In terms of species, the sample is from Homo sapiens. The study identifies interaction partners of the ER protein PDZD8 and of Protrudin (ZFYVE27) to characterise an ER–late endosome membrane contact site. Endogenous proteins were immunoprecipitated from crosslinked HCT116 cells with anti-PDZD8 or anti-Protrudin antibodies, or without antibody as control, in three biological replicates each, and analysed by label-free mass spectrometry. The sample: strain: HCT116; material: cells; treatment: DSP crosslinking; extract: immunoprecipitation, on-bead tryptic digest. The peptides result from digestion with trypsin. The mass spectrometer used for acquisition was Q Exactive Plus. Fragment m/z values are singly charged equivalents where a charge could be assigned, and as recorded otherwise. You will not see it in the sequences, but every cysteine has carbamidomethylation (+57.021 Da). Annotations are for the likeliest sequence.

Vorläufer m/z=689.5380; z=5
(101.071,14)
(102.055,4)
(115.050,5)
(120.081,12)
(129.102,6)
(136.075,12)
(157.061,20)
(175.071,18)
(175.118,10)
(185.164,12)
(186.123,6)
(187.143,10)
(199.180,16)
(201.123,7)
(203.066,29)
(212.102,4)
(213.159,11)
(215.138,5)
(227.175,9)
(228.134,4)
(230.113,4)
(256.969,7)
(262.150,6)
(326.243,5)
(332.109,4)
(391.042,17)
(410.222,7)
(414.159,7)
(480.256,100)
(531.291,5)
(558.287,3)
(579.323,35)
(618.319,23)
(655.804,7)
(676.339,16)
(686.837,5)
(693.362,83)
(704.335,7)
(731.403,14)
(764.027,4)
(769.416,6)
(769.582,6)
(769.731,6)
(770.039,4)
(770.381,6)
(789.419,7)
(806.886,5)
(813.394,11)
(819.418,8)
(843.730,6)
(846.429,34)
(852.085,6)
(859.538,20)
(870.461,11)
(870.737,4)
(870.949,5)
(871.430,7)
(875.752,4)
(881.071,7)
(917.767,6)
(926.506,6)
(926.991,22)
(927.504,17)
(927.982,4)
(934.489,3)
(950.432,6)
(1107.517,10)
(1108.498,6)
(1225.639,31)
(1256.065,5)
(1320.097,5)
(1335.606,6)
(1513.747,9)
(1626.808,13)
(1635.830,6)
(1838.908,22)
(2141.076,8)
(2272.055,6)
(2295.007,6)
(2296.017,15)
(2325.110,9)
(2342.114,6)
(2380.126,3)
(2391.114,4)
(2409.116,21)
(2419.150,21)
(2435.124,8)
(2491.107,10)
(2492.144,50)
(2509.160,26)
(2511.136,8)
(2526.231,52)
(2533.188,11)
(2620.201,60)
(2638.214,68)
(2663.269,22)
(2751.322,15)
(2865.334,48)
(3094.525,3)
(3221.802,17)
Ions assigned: 175.118 is y1 +R, 262.150 is y2 +S, 480.256 is y4 +AF, 579.323 is y5 +V, 693.362 is y6 +N, 203.066 is b2 +SD, 332.109 is b3 +E, 2296.017 is b19, 2409.116 is b20 +L, 2638.214 is b22 +TQ, 917.767 is b23^3 +L, 2865.334 is b24 +N, 676.339 is y6-NH3, 789.419 is y7-NH3, 3094.525 is y26-H2O, 2391.114 is b20-H2O, 2492.144 is b21-H2O, 2620.201 is b22-H2O, 175.071 is a2, 187.143 is int. LT-CO, 212.102 is int. TQ-H2O, 215.138 is int. LT, 228.134 is int. LN, 230.113 is int. TQ, 101.071 is imm. Q, 102.055 is imm. E, 120.081 is imm. F, 136.075 is imm. Y
Top hit: SDEDYLYREELAQFHRDGALTQLNVAFSR
Estimated confidence: probable, 90%
Other candidates: none in contention
Mods: none | Molecular formula: C151H227N43O50 | Calculated mass: 3442.6542 Da | Precursor mass error: -0.2 ppm | Share of listed intensity explained: 46% | Bond coverage: 10 of 28 | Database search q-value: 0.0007 | Protein match: NADPH--cytochrome P450 reductase (POR, P16435) | Protein positions: 569-597 | Taxon: Homo sapiens | Order taken from the database: S1-D2, D4-A19, T21-Q22, A26-F27